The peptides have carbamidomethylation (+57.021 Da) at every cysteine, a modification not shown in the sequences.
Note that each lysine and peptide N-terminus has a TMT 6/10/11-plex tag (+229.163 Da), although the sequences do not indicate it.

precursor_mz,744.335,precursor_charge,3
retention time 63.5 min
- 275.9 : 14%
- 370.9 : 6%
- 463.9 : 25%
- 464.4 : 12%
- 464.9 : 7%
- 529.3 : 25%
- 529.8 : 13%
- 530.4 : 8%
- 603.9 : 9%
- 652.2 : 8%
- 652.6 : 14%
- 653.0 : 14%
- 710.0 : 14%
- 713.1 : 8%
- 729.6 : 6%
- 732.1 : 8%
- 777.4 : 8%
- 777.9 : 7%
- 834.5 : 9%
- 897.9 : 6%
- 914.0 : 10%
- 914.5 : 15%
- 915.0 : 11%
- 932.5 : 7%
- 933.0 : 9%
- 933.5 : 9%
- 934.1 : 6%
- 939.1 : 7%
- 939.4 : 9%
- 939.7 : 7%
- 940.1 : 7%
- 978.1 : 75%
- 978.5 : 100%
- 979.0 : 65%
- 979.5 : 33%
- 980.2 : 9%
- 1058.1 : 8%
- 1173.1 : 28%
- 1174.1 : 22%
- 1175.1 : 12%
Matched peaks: 275.9 (y_2), 1173.1 (y_9), 653.0 (y_10++), 603.9 (b_3), 370.9 (b_4++), 463.9 (b_5++), 1058.1 (b_6), 777.4 (b_10++), 834.5 (b_11++), 914.5 (b_12++), 978.5 (b_13++), 713.1 (a_4), 1174.1 (y_9 isotope)
Peptide matches:
1. MNEHWMPVYHLCQPC | 99%
Modifications: only the fixed ones; Explained intensity: 40%; Backbone bonds with an ion: 8 of 14; Protein match: Carbohydrate sulfotransferase 14 (CHST14, Q8NCH0); Protein's organism: Homo sapiens; Observed mass: 2229.983 Da; Order taken from the database: M1-E3, P7-H10, P14-C15

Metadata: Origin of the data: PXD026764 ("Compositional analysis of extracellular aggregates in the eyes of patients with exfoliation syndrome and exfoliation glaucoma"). The sample analysed here came from Homo sapiens. The peptides come from proteins digested with trypsin. Instrument: Orbitrap Fusion, CID. Expect fragment mass errors of up to 0.5 m/z.